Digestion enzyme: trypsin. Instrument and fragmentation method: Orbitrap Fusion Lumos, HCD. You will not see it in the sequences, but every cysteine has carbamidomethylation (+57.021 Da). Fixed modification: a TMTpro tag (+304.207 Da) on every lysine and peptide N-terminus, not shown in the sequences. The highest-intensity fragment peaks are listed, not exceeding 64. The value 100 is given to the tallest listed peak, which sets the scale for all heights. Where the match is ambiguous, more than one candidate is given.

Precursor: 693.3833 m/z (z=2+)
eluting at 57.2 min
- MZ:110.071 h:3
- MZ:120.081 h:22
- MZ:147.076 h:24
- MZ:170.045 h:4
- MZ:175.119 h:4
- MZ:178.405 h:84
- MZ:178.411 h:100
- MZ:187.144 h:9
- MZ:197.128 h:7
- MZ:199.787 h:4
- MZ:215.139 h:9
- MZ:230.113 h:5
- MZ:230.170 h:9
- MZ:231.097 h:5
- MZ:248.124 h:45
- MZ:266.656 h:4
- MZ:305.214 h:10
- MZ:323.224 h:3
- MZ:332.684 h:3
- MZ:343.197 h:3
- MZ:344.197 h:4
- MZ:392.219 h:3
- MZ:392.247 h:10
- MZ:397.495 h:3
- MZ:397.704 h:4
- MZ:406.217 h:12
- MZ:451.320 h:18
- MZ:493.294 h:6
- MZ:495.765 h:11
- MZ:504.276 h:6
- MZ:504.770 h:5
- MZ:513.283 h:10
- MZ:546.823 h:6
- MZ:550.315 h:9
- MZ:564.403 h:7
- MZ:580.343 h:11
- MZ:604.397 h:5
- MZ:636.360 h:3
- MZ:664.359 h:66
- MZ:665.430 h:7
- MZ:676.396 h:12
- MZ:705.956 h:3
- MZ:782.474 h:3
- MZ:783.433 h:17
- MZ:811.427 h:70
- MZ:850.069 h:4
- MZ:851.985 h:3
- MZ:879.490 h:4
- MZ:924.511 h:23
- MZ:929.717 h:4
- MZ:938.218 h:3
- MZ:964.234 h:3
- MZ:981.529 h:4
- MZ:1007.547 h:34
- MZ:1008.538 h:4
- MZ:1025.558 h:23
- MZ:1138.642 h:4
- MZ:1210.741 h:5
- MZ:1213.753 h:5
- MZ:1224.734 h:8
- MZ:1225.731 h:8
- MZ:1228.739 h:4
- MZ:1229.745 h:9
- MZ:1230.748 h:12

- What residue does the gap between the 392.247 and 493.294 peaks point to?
  That is a gap of 101.047, so it matches threonine (T) (residue mass 101.048).

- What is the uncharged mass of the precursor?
  1384.752 Da = 2 × (m/z − 1.00728).

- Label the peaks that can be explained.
  b5 = 811.427; b4 = 664.359; y2 = 248.124; b7-H2O = 1007.547; y1 = 147.076; b7 = 1025.558; b6 = 924.511; imm(F) = 120.081; a5 = 783.433; b1 = 392.247; whole tag = 305.214; b3 = 550.315; int(LT-CO) = 187.144; int(LT) = 215.139; int(LT-H2O) = 197.128; b2 = 493.294; y2-NH3 = 231.097; y2-H2O = 230.113; b7-NH3 = 1008.538; b8 = 1138.642; a4 = 636.360; y3-H2O = 343.197

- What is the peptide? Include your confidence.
  1. STGNFLTLTQ, probability 0.99